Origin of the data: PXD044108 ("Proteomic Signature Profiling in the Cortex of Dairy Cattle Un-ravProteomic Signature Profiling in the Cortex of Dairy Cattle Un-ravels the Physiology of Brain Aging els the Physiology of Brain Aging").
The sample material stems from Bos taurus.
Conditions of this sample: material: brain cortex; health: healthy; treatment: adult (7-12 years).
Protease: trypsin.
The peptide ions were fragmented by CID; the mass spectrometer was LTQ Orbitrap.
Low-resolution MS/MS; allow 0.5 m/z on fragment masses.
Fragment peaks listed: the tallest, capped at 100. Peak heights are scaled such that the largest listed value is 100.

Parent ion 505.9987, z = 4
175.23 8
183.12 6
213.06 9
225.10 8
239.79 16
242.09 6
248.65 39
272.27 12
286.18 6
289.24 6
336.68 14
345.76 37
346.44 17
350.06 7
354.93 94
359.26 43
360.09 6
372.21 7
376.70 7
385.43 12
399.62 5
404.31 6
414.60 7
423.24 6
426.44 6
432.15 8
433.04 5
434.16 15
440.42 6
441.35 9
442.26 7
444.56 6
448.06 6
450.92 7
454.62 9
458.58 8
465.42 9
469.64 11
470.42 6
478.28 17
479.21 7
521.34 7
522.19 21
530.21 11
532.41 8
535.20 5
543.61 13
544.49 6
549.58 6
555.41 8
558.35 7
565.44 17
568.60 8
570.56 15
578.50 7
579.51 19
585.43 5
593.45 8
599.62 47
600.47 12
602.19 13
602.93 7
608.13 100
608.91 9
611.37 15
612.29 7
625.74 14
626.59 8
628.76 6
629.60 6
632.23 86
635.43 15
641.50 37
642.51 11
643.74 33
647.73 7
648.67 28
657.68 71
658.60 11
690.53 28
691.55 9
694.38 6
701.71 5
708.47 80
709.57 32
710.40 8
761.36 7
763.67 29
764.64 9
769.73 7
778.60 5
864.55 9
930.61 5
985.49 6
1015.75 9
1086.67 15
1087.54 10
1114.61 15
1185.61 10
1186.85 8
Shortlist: {"KAEEEREGEVGVPDHSPR": "confident"}
Formula: C83H133N27O32 | Mass error: +2.3 ppm | Cleavages seen: 11 of 17 | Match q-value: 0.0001 | Species: Bos taurus
Assignments: 608.13 is b11^2+ or y16^3+, 354.93 is y6^2+, 708.47 is y6, 657.68 is b12^2+, 359.26 is y3, 248.65 is y4^2+, 709.57 is y6 13C, 763.67 is b14^2+, 522.19 is y14^3+, 579.51 is b10^2+, 478.28 is y4-H2O, 611.37 is y5, 272.27 is y2, 530.21 is b9^2+, 864.55 is y8, 465.42 is b8^2+, 175.23 is y1, 372.21 is b6^2+, 612.29 is y5 13C, 183.12 is b2-NH3, 360.09 is y3 13C